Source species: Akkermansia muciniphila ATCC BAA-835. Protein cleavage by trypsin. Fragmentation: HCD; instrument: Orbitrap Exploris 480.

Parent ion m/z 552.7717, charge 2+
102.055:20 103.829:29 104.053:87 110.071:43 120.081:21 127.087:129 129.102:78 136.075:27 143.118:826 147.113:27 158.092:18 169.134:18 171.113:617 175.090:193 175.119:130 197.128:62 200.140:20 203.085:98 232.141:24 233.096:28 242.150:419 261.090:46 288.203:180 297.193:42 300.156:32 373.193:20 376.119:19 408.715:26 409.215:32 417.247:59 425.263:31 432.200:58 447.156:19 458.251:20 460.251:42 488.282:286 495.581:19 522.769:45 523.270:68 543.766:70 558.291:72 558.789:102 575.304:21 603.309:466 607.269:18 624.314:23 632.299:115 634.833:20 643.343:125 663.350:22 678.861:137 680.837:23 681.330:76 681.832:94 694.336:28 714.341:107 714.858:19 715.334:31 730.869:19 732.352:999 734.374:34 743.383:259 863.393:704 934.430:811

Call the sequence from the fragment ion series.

With a charge of 2+, the precursor at m/z 552.7717 amounts to 1103.529 Da as a neutral molecule.

From a start of water plus a proton (19.018), the y ions read from the C-terminal end:
y1 175.119: +156.101 = R
y2 288.203: +113.084 = L/I
y3 417.247: +129.044 = E
y4 488.282: +71.035 = A
y5 603.309: +115.027 = D
y6 732.352: +129.043 = E
y7 863.393: +131.041 = M
y8 934.430: +71.037 = A
From the end of the y ladder to the whole peptide (MH+): 170.11 = maybe A + V, or G + L/I; order not shown

b ladder (N-terminus first), start = proton (1.007):
b2 171.113: +170.106 = maybe A + V, or G + L/I; order not shown
b3 242.150: +71.037 = A
b4 373.193: +131.043 = M

Putting the steps together: [gap 170.106]AMEDAELR. This is not a full sequence. Each L may be isoleucine.

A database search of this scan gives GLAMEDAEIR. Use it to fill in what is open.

GL weighs 170.106, for the gap of 170.106.
Whole peptide: calculated 1103.528 Da, measured 1103.529.

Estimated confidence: 0.99
Fragment annotation: 732.352 = y6, 143.118 = a2, 934.430 = y8, 863.393 = y7, 171.113 = b2, 603.309 = y5, 242.150 = b3, 488.282 = y4, 175.090 = internal-AM-CO, 288.203 = y2, 175.119 = y1, 714.341 = y6-H2O, 203.085 = internal-AM, 104.053 = Imm-M, 543.766 = p-H2O 2+, 417.247 = y3, 432.200 = y7 2+, 261.090 = internal-ME, 233.096 = internal-ME-CO, 102.055 = Imm-E, 373.193 = b4, 376.119 = internal-MED, 447.156 = internal-AMED, 158.092 = y1-NH3